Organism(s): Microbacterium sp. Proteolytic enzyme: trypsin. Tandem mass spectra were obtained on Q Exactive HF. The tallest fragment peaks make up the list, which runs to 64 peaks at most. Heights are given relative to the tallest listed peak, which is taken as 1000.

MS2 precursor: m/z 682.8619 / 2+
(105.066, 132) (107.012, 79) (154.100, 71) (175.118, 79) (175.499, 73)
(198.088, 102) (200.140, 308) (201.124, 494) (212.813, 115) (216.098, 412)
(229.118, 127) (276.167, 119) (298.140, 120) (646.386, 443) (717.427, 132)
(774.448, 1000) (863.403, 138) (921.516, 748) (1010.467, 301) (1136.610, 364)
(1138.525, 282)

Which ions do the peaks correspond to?
175.118 -> y1 +R, 276.167 -> y2 +T, 646.386 -> y6, 717.427 -> y7 +A, 774.448 -> y8 +G, 921.516 -> y9 +F, 1136.610 -> y11 +SQ, 229.118 -> b2 +EV, 298.140 -> b3-H2O, 201.124 -> a2, 198.088 -> internal-SQ-H2O, 216.098 -> internal-SQ

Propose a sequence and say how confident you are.
EVSQFGAGSLITR (prob. 0.99)

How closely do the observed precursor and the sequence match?
Computed m/z 682.8621, giving -0.2 ppm error.

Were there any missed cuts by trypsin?
No missed cleavages.